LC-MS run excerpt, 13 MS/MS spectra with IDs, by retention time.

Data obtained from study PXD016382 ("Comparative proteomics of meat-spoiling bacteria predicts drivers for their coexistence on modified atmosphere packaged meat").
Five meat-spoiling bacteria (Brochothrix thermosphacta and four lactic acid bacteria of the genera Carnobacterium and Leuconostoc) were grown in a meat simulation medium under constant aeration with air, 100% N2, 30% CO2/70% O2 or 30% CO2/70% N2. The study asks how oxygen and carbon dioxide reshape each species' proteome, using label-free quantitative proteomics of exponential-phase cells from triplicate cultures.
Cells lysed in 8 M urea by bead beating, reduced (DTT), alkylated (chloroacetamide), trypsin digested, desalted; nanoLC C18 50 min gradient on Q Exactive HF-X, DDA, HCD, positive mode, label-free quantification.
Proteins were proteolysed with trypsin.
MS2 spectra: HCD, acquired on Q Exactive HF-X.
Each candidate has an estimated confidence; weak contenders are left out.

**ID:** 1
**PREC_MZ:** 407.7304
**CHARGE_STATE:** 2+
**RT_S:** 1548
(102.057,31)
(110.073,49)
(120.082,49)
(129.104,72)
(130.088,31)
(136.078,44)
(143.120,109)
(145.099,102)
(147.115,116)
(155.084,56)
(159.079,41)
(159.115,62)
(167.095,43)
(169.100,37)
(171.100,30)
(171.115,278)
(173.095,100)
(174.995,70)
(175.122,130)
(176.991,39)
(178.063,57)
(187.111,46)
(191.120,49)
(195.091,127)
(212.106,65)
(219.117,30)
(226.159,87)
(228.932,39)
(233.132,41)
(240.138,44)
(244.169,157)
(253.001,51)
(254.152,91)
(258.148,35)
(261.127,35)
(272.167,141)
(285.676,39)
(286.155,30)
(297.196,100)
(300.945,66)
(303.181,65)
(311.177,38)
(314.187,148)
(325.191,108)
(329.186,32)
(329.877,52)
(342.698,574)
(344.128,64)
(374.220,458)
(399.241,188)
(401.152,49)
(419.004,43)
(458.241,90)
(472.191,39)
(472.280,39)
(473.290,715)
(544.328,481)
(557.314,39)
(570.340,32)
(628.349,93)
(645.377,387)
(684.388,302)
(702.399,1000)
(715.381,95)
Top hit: VSAVGEPR
Match probability: 90%
Next best: none
Calculated monoisotopic mass: 813.4345 Da; Precursor error: +14.4 ppm; Residues the ladder does not order: G5-P7
Labelled peaks:
E immonium: 102.057
a2: 159.115
b2-H2O: 169.100
y1: 175.122
b2: 187.111
b3-H2O: 240.138
b3: 258.148
y4: 458.241
y5: 557.314
y6: 628.349
y7: 715.381

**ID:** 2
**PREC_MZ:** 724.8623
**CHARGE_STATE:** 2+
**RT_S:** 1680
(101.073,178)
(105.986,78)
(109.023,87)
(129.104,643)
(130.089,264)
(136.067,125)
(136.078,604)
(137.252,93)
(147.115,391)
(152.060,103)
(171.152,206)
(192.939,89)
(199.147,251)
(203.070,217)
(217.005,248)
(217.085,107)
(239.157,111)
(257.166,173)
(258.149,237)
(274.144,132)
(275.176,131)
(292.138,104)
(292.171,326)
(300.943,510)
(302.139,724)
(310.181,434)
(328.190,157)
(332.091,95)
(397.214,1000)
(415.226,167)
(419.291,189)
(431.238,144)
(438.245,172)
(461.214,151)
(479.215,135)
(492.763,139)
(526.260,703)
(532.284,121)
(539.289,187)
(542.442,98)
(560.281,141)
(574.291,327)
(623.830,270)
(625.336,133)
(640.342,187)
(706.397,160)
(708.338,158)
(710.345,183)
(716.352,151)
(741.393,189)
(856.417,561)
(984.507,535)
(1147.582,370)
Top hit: SDVYKDTTTYQK
Match probability: 99%
Next best: none
Calculated monoisotopic mass: 1447.6831 Da; Precursor error: +18.6 ppm; Residues the ladder does not order: S1-D2
Labelled peaks:
Q immonium: 101.073
y1-H2O: 129.104
y1-NH3: 130.089
Y immonium: 136.078
y1: 147.115
b2: 203.070
y2-H2O: 257.166
y2-NH3: 258.149
a3: 274.144
y2: 275.176
b3: 302.139
y3: 438.245
y8++: 492.763
y4: 539.289
y9++: 574.291
y10++: 623.830
y5: 640.342
b6: 708.338
precursor-NH3++: 716.352
y6: 741.393
y7: 856.417
y8: 984.507
y9: 1147.582

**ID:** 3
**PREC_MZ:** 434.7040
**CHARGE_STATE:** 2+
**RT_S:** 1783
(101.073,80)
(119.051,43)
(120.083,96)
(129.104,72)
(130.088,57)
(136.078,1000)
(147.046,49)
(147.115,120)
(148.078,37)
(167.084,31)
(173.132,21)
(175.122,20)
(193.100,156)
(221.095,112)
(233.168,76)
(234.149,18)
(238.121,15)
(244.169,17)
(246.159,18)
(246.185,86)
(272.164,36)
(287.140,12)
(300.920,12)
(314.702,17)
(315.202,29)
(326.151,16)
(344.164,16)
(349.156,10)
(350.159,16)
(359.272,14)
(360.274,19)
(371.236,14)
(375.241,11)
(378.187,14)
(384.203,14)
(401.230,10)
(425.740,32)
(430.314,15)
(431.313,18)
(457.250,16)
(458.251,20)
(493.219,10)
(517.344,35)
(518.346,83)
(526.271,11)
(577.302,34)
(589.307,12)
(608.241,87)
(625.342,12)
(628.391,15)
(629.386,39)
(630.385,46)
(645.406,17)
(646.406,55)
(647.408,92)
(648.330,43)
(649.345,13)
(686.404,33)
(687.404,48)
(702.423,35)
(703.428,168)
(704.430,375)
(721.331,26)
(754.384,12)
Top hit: FIDDC(+57.02)AK
Match probability: 90%
Next best: none
Calculated monoisotopic mass: 867.3797 Da; Precursor error: +15.9 ppm; Residues the ladder does not order: C5-A6
Labelled peaks:
F immonium: 120.083
y1-NH3: 130.088
y1: 147.115
a2: 233.168
y3: 378.187
y5: 608.241
y6: 721.331

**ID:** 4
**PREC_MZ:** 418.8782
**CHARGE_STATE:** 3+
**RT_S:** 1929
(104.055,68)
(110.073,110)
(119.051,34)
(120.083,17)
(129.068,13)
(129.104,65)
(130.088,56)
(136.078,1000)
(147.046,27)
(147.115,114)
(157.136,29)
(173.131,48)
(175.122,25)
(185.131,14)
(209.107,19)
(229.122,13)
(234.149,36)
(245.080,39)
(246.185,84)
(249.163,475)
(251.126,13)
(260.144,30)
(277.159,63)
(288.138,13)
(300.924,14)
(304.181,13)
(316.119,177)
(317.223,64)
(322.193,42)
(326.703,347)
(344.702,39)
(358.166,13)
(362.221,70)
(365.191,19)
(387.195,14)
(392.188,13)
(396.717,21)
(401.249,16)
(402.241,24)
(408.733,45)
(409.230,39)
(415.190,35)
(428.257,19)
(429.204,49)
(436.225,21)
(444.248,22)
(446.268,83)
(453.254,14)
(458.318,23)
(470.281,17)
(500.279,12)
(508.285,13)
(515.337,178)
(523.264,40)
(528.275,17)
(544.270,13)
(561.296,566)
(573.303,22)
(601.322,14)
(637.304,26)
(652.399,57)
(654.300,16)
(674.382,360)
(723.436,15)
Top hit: KVNQMMSAMSK
Match probability: 90%
Next best: none
Calculated monoisotopic mass: 1253.5930 Da; Precursor error: +15.7 ppm; Residues the ladder does not order: K1-Q4
Labelled peaks:
M immonium: 104.055
y1-H2O: 129.104
y1-NH3: 130.088
y1: 147.115
y2: 234.149
y3: 365.191
y4: 436.225
b4-NH3: 453.254
b4: 470.281
y5: 523.264
b5: 601.322
y6: 654.300
Probable co-eluting peptide: LAHGLGIR/2 at m/z 418.77, with y1 175.122, b2 185.131, b3 322.193, y4 458.318, y5 515.337, y6 652.399, y7 723.436

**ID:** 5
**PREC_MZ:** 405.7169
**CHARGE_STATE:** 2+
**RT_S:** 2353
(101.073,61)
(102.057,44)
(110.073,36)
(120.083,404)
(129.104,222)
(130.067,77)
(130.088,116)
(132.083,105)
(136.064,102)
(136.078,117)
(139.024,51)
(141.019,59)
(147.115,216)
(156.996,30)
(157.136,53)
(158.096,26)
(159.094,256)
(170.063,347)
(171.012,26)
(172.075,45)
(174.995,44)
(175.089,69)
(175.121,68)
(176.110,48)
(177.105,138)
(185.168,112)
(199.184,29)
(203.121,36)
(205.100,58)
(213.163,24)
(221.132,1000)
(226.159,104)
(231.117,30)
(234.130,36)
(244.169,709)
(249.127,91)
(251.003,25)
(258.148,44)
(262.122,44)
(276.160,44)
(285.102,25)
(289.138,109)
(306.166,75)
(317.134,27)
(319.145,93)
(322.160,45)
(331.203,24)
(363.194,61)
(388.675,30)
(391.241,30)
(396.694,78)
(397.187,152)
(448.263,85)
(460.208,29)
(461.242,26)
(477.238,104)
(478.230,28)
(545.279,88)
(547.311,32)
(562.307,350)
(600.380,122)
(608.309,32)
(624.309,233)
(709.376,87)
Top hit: TFNGFPK
Match probability: 99%
Next best: none
Calculated monoisotopic mass: 809.4072 Da; Precursor error: +14.9 ppm; Residues the ladder does not order: none
Labelled peaks:
F immonium: 120.083
y1-H2O: 129.104
y1-NH3: 130.088
y1: 147.115
int NG: 172.075
int GF-CO: 177.105
int GF: 205.100
a2: 221.132
y2-H2O: 226.159
b2-H2O: 231.117
y2: 244.169
b2: 249.127
int FN: 262.122
int FNG: 319.145
y3: 391.241
y4: 448.263
y5-NH3: 545.279
y5: 562.307
y6: 709.376

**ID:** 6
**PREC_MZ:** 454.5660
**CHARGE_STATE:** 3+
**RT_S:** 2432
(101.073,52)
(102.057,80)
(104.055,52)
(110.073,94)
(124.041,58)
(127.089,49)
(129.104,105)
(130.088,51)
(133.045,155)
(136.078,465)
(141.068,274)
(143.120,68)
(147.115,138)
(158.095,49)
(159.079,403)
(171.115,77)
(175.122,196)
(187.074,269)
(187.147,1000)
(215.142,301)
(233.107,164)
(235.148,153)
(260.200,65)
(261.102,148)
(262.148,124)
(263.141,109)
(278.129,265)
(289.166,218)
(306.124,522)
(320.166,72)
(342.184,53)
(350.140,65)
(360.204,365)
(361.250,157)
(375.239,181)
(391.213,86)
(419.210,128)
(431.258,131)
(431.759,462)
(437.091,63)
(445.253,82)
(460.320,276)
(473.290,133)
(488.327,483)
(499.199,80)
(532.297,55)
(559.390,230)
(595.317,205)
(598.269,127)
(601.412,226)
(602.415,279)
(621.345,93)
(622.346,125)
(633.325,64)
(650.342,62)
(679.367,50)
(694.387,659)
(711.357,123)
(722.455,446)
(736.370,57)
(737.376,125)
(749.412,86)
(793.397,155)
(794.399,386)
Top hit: ESYHVIC(+57.02)LAGGR
Match probability: 90%
Next best: none
Calculated monoisotopic mass: 1360.6558 Da; Precursor error: +15.0 ppm; Residues the ladder does not order: E1-I6
Labelled peaks:
a1: 102.057
H immonium: 110.073
C(cam) immonium: 133.045
Y immonium: 136.078
y1-NH3: 158.095
y1: 175.122
y3: 289.166
y4: 360.204
y5: 473.290
b4-H2O: 499.199
b5-H2O: 598.269
y6: 633.325
b6-H2O: 711.357

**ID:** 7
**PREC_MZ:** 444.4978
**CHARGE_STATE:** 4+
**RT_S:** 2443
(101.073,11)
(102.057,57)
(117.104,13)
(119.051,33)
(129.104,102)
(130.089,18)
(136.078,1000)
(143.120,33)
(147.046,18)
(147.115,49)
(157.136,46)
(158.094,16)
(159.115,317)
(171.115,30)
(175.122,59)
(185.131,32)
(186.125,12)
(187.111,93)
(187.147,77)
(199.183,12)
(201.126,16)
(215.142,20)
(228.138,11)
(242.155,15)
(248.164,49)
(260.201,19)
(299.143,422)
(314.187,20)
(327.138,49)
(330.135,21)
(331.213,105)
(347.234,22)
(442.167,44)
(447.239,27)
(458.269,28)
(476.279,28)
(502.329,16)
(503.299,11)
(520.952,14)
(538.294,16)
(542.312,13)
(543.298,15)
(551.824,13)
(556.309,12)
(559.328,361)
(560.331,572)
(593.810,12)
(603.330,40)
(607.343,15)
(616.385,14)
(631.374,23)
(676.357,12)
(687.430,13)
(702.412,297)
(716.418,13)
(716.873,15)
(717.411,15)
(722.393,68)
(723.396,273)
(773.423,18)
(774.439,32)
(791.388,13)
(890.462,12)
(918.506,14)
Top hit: TLKDLEGKVDAEEVTK
Match probability: 90%
Next best: none
Calculated monoisotopic mass: 1773.9360 Da; Precursor error: +14.7 ppm; Residues the ladder does not order: T1-L2, L5-E6, G7-K8, A11-E12
Labelled peaks:
E immonium: 102.057
y1-H2O: 129.104
y1-NH3: 130.089
y1: 147.115
a2: 187.147
b2: 215.142
y2: 248.164
y3: 347.234
b4: 458.269
y4: 476.279
y14+++: 520.952
y10++: 538.294
y11-H2O++: 593.810
y6: 676.357
y13++: 716.873
y7: 791.388
y8: 890.462

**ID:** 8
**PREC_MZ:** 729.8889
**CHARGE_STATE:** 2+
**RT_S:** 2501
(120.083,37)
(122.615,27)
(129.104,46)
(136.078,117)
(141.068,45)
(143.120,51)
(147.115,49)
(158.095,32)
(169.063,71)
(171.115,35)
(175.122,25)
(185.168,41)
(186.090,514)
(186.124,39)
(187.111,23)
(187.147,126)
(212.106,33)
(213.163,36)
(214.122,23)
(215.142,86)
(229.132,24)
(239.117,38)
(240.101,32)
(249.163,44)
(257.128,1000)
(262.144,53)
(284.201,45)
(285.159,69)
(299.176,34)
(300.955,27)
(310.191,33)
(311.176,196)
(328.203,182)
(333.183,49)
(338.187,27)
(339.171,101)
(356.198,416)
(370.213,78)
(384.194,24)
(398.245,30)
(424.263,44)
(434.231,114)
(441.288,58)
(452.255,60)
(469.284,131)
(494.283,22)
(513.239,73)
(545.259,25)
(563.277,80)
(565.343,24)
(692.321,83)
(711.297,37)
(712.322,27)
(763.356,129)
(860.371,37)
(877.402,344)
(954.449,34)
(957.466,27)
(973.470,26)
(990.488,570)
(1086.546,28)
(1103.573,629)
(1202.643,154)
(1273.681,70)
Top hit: ANAVILNAEETADK
Match probability: 98%
Next best: none
Calculated monoisotopic mass: 1457.7362 Da; Precursor error: +18.5 ppm; Residues the ladder does not order: A1-N2
Labelled peaks:
y1-H2O: 129.104
int AV-CO: 143.120
y1: 147.115
a2: 158.095
b2-NH3: 169.063
int AV: 171.115
int VI-CO: 185.168
b2: 186.090
int VI: 213.163
a3: 229.132
b3-H2O: 239.117
b3-NH3: 240.101
b3: 257.128
y2: 262.144
int AVI: 284.201
int NAV: 285.159
int LNA: 299.176
a4: 328.203
y3: 333.183
b4-H2O: 338.187
b4-NH3: 339.171
b4: 356.198
int NAVI: 398.245
y4: 434.231
a5: 441.288
b5-NH3: 452.255
b5: 469.284
y5: 563.277
b6-NH3: 565.343
y6: 692.321
y7: 763.356
y8-NH3: 860.371
y8: 877.402
y9-NH3: 973.470
y9: 990.488
y10-NH3: 1086.546
y10: 1103.573
y11: 1202.643
y12: 1273.681

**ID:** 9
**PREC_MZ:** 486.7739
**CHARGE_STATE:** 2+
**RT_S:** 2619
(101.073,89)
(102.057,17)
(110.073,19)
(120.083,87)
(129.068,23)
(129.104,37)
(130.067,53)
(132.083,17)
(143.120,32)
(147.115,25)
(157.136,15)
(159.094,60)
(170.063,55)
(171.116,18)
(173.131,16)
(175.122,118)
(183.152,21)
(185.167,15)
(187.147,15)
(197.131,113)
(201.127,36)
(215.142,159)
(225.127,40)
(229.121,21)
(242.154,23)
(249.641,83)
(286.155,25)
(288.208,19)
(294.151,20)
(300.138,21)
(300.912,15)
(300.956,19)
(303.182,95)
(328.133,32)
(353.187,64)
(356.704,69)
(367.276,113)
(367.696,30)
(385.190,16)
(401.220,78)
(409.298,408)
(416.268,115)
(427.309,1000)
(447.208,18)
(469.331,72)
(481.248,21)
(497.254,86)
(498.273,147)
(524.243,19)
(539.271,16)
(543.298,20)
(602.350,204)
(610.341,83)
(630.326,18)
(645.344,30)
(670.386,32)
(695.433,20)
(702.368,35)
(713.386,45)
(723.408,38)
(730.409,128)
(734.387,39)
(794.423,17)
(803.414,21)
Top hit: EIQWIQR
Match probability: 99%
Next best: none
Calculated monoisotopic mass: 971.5189 Da; Precursor error: +14.8 ppm; Residues the ladder does not order: E1-I2
Labelled peaks:
Q immonium: 101.073
a1: 102.057
W immonium: 159.094
y1: 175.122
a2: 215.142
b2-H2O: 225.127
y2-NH3: 286.155
y2: 303.182
b3-H2O: 353.187
y3: 416.268
b4-H2O: 539.271
y4: 602.350
y5-NH3: 713.386
y5: 730.409

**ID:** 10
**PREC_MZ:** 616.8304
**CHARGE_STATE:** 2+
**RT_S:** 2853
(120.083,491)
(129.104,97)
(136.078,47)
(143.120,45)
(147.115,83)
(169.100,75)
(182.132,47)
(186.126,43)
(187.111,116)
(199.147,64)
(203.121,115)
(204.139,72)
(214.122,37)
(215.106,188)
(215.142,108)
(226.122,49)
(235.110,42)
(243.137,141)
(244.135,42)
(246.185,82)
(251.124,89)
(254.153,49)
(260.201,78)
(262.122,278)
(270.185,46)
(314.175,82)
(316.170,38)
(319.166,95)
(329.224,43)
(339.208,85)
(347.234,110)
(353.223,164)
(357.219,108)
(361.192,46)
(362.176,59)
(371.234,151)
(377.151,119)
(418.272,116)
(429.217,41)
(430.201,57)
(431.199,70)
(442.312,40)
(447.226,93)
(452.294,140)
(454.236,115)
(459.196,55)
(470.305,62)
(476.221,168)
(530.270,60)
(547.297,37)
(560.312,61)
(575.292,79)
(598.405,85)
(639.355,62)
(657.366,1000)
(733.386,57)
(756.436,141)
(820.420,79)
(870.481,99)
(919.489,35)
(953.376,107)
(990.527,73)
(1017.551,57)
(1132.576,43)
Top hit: VDFNVPLQDGK with an M+1 precursor
Match probability: 90%
Next best: none
Calculated monoisotopic mass: 1230.6245 Da; Residues the ladder does not order: none
Labelled peaks:
F immonium: 120.083
y1-H2O: 129.104
y1: 147.115
y2-H2O: 186.126
a2: 187.111
y2: 204.139
int NV: 214.122
b2: 215.106
int FN: 262.122
y3: 319.166
int PLQ: 339.208
int FNV: 361.192
b3: 362.176
int DFN: 377.151
y4-H2O: 429.217
y4-NH3: 430.201
y4: 447.226
int PLQD: 454.236
b4-NH3: 459.196
b4: 476.221
a5: 547.297
y5: 560.312
b5: 575.292
y6-H2O: 639.355
y6: 657.366
y7: 756.436
y8: 870.481
y9: 1017.551
y10: 1132.576

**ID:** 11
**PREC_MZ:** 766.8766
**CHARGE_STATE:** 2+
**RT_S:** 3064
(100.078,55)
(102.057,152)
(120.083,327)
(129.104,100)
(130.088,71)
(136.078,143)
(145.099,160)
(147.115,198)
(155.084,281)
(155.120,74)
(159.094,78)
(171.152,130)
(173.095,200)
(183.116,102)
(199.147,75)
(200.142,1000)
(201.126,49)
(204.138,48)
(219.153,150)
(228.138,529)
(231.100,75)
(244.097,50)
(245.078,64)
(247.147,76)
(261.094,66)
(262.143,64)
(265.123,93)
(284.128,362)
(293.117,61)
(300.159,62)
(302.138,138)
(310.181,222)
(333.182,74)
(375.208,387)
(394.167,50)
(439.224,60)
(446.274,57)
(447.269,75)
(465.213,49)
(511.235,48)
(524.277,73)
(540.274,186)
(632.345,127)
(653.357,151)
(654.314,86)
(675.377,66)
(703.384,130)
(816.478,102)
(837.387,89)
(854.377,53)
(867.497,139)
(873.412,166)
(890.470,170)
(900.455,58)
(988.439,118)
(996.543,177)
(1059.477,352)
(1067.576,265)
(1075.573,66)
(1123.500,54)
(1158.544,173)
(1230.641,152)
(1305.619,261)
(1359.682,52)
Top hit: NIFVADGYEDVYK
Match probability: 99%
Next best: none
Calculated monoisotopic mass: 1531.7195 Da; Precursor error: +12.5 ppm; Residues the ladder does not order: N1-I2, G7-E9, D10-V11
Labelled peaks:
E immonium: 102.057
F immonium: 120.083
y1-H2O: 129.104
y1-NH3: 130.088
Y immonium: 136.078
y1: 147.115
a2: 200.142
int FV-CO: 219.153
b2: 228.138
int ADG: 244.097
int FV: 247.147
int YE-CO: 265.123
int YE: 293.117
y2: 310.181
b3: 375.208
y4: 524.277
y7: 873.412
y8: 988.439
y9: 1059.477
y10: 1158.544
y11: 1305.619
Probable co-eluting peptide: EDVPHFEPLNNLSQTQLADK/3 at m/z 765.73, with b2 245.078, y2 262.143, y3 333.182, y6 675.377, b7 854.377, y8 890.470

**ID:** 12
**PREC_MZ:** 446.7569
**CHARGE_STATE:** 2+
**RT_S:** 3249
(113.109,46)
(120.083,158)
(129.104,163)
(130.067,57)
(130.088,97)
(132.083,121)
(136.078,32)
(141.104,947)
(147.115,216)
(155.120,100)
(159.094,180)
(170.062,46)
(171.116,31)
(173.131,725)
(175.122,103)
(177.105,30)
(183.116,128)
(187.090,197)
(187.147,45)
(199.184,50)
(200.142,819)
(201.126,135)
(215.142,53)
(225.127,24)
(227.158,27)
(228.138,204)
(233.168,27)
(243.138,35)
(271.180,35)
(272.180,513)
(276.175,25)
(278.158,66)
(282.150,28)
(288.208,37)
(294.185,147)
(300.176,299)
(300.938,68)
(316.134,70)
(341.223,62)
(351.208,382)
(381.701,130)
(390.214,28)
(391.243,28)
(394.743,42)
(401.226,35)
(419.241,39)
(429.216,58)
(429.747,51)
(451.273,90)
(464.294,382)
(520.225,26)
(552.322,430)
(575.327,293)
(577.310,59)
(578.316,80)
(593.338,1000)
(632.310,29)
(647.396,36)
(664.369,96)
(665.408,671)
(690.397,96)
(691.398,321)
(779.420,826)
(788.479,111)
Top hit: LWEIGFK
Match probability: 99%
Next best: none
Calculated monoisotopic mass: 891.4854 Da; Precursor error: +15.5 ppm; Residues the ladder does not order: none
Labelled peaks:
F immonium: 120.083
y1-H2O: 129.104
y1-NH3: 130.088
y1: 147.115
W immonium: 159.094
int IG: 171.116
int EI-CO: 215.142
int EI-H2O: 225.127
int EI: 243.138
a2: 272.180
y2-H2O: 276.175
y2: 294.185
b2: 300.176
int WE: 316.134
y3: 351.208
y6-NH3++: 381.701
y6++: 390.214
a3: 401.226
b3: 429.216
y4: 464.294
y5-H2O: 575.327
y5: 593.338
y6: 779.420
Probable co-eluting peptide: NLLTYLR/2 at m/z 446.77, with y1 175.122, b2 228.138, y2 288.208, b3 341.223, y3 451.273, y4 552.322, y5 665.408

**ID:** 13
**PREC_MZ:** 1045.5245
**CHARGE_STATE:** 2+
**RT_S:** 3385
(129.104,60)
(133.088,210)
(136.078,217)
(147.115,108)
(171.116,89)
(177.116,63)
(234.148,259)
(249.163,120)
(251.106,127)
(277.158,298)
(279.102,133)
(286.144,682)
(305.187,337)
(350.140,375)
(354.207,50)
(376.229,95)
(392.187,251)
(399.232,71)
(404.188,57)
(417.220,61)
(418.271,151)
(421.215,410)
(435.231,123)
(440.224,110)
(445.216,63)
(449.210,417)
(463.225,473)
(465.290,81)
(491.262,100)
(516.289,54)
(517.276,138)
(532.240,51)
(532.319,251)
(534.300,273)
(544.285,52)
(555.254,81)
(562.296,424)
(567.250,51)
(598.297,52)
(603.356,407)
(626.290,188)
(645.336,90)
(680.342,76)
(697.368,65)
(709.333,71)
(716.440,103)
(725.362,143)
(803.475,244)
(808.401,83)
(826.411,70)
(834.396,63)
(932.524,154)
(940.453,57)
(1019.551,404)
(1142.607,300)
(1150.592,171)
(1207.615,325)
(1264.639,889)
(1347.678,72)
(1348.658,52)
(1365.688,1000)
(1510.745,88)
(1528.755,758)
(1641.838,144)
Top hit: VADYLYTGGMSESIANLASK
Match probability: 99%
Next best: none
Calculated monoisotopic mass: 2089.0038 Da; Precursor error: +14.7 ppm; Residues the ladder does not order: V1-A2
Labelled peaks:
y1-H2O: 129.104
Y immonium: 136.078
y1: 147.115
b2: 171.116
y2: 234.148
int YL-CO: 249.163
int DY-CO: 251.106
int YL: 277.158
int DY: 279.102
b3: 286.144
y3: 305.187
int ADY: 350.140
int DYL: 392.187
y4: 418.271
a4: 421.215
int LYTG: 435.231
int YLY: 440.224
b4: 449.210
int ADYL: 463.225
y5: 532.319
a5: 534.300
b5-H2O: 544.285
int DYLY: 555.254
b5: 562.296
y6: 603.356
a6: 697.368
y7: 716.440
b6: 725.362
y8: 803.475
b7-H2O: 808.401
b7: 826.411
y9: 932.524
b9: 940.453
y10: 1019.551
y11: 1150.592
y12: 1207.615
y13: 1264.639
y14-H2O: 1347.678
y14-NH3: 1348.658
y14: 1365.688
y15-H2O: 1510.745
y15: 1528.755
y16: 1641.838